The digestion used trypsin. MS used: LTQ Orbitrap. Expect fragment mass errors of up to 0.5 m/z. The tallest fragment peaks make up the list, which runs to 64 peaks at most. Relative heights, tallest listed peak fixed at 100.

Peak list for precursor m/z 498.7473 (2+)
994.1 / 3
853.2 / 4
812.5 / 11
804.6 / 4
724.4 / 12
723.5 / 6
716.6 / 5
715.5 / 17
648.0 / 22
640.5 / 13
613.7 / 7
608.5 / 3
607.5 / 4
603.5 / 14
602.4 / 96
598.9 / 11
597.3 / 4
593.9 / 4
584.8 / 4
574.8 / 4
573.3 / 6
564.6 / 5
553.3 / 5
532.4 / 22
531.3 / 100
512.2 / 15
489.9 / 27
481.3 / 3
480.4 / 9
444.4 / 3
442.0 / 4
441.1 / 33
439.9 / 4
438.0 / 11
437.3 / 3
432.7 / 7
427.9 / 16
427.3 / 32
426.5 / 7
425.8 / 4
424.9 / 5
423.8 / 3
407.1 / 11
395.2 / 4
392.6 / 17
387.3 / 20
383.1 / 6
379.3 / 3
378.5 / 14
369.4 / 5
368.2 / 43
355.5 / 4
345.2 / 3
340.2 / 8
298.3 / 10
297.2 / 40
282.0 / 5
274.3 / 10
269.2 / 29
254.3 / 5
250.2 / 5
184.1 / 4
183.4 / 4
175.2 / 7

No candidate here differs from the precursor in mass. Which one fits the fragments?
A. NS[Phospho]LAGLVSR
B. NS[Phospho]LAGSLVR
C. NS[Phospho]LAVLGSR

B, sequence NS[Phospho]LAGSLVR.

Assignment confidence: 98%
Peak assignments: y5 531.3, y6 602.4, b4-H3PO4 368.2, b3-H3PO4 297.2, precursor-H2O++ 489.9, y5 isotope 532.4, y3 387.3, y7 715.5, b6-H3PO4 512.2, y6 isotope 603.5, b8-H3PO4 724.4, y2 274.3, y1 175.2, y7 isotope 716.6, b2 282.0, b3 395.2, b2-H3PO4 184.1